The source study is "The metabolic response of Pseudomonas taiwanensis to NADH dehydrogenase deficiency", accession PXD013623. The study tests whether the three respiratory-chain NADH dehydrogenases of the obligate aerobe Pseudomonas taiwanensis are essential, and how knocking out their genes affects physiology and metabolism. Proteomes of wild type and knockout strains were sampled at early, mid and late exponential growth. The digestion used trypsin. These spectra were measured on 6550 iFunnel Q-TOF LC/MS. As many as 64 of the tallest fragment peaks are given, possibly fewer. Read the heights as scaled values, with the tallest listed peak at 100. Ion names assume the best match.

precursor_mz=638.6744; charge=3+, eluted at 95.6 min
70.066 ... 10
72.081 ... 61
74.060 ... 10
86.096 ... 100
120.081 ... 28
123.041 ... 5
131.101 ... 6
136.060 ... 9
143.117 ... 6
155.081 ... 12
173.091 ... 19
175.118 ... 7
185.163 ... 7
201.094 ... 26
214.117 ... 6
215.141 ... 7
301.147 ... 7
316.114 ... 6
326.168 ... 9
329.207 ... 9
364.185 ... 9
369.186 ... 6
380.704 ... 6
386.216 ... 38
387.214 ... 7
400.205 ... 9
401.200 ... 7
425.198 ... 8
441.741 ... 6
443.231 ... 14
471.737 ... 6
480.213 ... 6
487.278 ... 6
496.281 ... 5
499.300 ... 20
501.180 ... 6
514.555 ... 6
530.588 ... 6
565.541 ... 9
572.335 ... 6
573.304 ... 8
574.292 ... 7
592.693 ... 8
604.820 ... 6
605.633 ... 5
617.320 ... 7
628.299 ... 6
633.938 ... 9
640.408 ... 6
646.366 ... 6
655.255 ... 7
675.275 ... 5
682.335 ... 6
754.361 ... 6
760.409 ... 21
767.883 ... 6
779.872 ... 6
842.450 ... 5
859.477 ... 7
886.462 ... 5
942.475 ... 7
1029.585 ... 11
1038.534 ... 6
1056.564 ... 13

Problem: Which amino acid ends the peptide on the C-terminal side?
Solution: Arginine, symbol R.

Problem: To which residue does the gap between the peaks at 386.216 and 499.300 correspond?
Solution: The spacing comes out at 113.084. That corresponds to leucine or isoleucine (L/I), residue mass 113.084.

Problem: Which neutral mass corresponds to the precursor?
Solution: 1913.001 Da, where the mass equals 3 times (m/z − 1.00728).

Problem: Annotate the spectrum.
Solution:
m/z 175.118: y1 +R
m/z 386.216: y4 +GPG
m/z 499.300: y5 +L
m/z 646.366: y6 +F
m/z 760.409: y7 +N
m/z 380.704: y7 2+
m/z 859.477: y8 +V
m/z 1029.585: y10 +GL
m/z 316.114: b3 +AED
m/z 942.475: b9
m/z 369.186: y4-NH3
m/z 842.450: y8-NH3
m/z 754.361: b7-H2O
m/z 173.091: a2
m/z 155.081: int(GP)
m/z 214.117: int(VN)
m/z 215.141: int(TL)
m/z 70.066: P immonium
m/z 72.081: V immonium
m/z 74.060: T immonium
m/z 86.096: L/I immonium
m/z 120.081: F immonium

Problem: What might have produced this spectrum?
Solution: AEDIETLLGLVNFLGPGR
Certainty: 99%